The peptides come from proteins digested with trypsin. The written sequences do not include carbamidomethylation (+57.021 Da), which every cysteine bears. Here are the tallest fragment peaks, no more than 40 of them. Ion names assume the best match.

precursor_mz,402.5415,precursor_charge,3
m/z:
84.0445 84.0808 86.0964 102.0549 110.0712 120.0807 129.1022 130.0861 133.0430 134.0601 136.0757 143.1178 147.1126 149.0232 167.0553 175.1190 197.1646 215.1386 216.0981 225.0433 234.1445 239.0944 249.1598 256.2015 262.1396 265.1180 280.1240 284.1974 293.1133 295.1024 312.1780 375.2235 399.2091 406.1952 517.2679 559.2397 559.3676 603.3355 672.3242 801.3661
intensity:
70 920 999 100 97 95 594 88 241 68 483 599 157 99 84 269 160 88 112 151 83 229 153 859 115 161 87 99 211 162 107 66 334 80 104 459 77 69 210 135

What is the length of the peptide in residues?
9 residues.

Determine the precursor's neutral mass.
1204.603 Da, the result of (m/z minus 1.00728) times 3.

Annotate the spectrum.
[(84.0445, "imm(E-H2O)"), (84.0808, "imm(K-NH3)"), (86.0964, "imm(L/I)"), (102.0549, "imm(E)"), (110.0712, "imm(H)"), (133.0430, "imm(C(cam))"), (136.0757, "imm(Y)"), (175.1190, "y1"), (280.1240, "y4^2"), (312.1780, "y2"), (399.2091, "y3"), (406.1952, "IYE internal"), (517.2679, "b4-NH3"), (559.2397, "y4"), (672.3242, "y5"), (801.3661, "y6")]

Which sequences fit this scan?
KIYEICSHR [confident]

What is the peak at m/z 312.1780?
m/z 312.1780 corresponds to y2, i.e. the last 2 residues (HR), charge 1+.

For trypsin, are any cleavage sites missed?
1 (after K1).

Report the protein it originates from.
Valine--tRNA ligase (valS, P56000, Helicobacter pylori), residues 18 to 26.